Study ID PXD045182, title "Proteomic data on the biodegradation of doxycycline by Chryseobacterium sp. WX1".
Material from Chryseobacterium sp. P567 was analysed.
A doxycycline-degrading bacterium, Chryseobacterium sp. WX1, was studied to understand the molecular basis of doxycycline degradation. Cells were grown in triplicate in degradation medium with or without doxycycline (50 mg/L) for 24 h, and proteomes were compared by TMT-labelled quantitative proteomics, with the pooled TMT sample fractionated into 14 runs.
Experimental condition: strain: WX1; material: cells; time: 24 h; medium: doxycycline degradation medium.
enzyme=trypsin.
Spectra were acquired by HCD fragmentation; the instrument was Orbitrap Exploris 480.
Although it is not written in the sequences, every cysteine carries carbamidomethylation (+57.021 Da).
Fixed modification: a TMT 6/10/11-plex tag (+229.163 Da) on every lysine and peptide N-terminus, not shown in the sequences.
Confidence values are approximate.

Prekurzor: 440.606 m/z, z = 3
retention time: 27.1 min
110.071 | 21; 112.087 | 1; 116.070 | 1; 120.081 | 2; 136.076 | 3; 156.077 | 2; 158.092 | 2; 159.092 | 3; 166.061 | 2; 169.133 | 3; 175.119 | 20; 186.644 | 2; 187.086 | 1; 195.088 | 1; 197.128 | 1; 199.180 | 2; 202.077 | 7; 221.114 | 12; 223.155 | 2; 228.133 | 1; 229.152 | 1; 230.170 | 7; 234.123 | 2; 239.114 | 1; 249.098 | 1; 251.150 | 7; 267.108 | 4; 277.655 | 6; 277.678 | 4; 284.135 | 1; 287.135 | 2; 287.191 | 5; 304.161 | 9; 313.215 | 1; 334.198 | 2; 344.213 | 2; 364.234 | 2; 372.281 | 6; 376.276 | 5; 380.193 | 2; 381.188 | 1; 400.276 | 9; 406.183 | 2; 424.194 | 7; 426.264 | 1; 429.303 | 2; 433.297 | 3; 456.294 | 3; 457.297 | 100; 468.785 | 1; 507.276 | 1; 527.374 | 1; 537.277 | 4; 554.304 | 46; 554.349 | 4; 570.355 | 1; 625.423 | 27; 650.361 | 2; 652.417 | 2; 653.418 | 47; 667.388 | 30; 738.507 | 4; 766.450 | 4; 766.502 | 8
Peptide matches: {"GIGPVILHER": "99%"}
Modifications: only the fixed ones; Elemental formula: C57[13C]4H103N16[15N]O15; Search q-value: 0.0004; Measured neutral mass: 1318.796 Da
Peak annotations:
* 110.071 = imm(H)
* 112.087 = imm(R-17)
* 158.092 = y(1)-17
* 169.133 = int. PV-28
* 175.119 = y(1)
* 197.128 = int. PV
* 221.114 = y(3)^2
* 223.155 = int. LH-28
* 230.170 = intact tag
* 239.114 = int. HE-28
* 249.098 = int. HE-18
* 251.150 = int. LH
* 267.108 = int. HE
* 277.655 = y(4)^2
* 287.135 = y(2)-17
* 287.191 = b(1)
* 304.161 = y(2)
* 334.198 = y(5)^2
* 364.234 = int. ILH
* 372.281 = a(2)
* 380.193 = int. LHE
* 400.276 = b(2)
* 424.194 = y(3)-17
* 429.303 = a(3)
* 457.297 = b(3)
* 537.277 = y(4)-17
* 554.304 = y(4)
* 554.349 = b(4)
* 625.423 = a(5)
* 650.361 = y(5)-17
* 653.418 = b(5)
* 667.388 = y(5)
* 738.507 = a(6)
* 766.450 = y(6)
* 766.502 = b(6)